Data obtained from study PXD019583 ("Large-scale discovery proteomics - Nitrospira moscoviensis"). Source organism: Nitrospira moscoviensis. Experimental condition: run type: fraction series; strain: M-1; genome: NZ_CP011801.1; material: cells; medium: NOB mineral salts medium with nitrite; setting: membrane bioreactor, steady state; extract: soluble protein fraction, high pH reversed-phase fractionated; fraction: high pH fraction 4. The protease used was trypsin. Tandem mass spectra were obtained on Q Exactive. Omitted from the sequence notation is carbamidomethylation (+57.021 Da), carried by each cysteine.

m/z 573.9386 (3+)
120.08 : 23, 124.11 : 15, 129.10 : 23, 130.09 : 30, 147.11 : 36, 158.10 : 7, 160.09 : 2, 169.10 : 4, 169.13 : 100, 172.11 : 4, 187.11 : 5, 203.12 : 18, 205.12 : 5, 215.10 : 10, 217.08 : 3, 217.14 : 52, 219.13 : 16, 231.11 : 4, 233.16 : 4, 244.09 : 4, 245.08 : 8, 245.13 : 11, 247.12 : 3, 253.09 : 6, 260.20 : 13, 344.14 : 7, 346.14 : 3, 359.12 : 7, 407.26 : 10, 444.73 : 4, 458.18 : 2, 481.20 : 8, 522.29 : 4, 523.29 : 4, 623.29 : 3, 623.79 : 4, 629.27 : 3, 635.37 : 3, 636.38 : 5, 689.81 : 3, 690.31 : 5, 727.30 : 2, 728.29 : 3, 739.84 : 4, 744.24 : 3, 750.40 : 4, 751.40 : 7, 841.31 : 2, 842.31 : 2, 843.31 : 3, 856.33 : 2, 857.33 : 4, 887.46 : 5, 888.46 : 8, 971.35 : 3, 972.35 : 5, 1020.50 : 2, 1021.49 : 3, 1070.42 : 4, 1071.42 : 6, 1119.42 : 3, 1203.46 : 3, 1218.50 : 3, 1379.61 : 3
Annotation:
| m/z | ion |
|---|---|
| 147.11 | y1 |
| 260.20 | y2 |
| 407.26 | y3 |
| 522.29 | y4 |
| 635.37 | y5 |
| 750.40 | y6 |
| 887.46 | y7 |
| 245.13 | b2 |
| 129.10 | y1-H2O |
| 130.09 | y1-NH3 |
| 217.14 | a2 |
| 344.14 | int VDE |
| 346.14 | int MVD |
| 359.12 | int DEN |
| 458.18 | int VDEN |
| 481.20 | int HDID |
| 120.08 | imm F |
Plausible peptides:
* IMVDENMHDIDFLK (prob. 0.99)
Mass error: -4.0 ppm | Matched intensity: 42% | Bonds covered: 8 of 13 | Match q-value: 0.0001 | Source protein: Putative Nitrite oxidoreductase, alpha subunit (NITMOv2_4538, A0A0K2GJY5) | Order not shown by the fragments: I1-M2, V3-M7